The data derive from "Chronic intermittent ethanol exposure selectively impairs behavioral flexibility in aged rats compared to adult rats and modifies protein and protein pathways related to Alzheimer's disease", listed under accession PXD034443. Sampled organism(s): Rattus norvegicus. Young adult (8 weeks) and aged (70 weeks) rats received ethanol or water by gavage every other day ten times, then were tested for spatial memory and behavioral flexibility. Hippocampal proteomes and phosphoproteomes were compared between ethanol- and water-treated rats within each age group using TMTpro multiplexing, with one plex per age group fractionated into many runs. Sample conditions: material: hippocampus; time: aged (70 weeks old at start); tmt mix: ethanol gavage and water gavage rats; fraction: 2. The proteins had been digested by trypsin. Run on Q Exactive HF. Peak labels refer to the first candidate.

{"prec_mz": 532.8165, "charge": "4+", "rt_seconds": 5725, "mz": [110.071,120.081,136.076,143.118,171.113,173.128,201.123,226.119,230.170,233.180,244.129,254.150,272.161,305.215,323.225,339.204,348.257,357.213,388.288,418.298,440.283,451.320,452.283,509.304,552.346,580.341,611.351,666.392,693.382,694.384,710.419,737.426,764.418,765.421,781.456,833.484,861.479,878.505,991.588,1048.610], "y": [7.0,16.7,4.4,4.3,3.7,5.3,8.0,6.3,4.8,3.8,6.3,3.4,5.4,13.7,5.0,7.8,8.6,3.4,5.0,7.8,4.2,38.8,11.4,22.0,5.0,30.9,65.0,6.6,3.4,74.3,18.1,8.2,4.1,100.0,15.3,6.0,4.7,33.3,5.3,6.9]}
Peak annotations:
- 451.320: y1+ +K[TMTpro]
- 611.351: y2+ +C[Carbamidomethyl]
- 710.419: y3+ +V
- 781.456: y4+ +A
- 452.283: b1+ +[TMTpro]-F
- 509.304: b2+ +G
- 580.341: b3+ +A
- 694.384: b4+ +N
- 765.421: b5+ +A
- 878.505: b6+ +I
- 991.588: b7+ +L
- 1048.610: b8+ +G
- 861.479: b6-NH3+
- 552.346: a3+
- 666.392: a4+
- 737.426: a5+
- 143.118: internal-LG-CO
- 171.113: internal-LG
- 173.128: internal-SL-CO
- 201.123: internal-SL
- 226.119: internal-GVS-H2O
- 244.129: internal-GVS
- 254.150: internal-SLA-H2O
- 272.161: internal-SLA
- 357.213: internal-LGVS
- 120.081: Imm-F
- 305.215: whole tag
Peptide candidates:
1) [TMTpro]-FGANAILGVSLAVC[Carbamidomethyl]K[TMTpro]: secure, 99%
Explained intensity: 88%
Backbone bonds with an ion: 12 of 14
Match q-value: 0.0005
Neutral mass: 2127.237 Da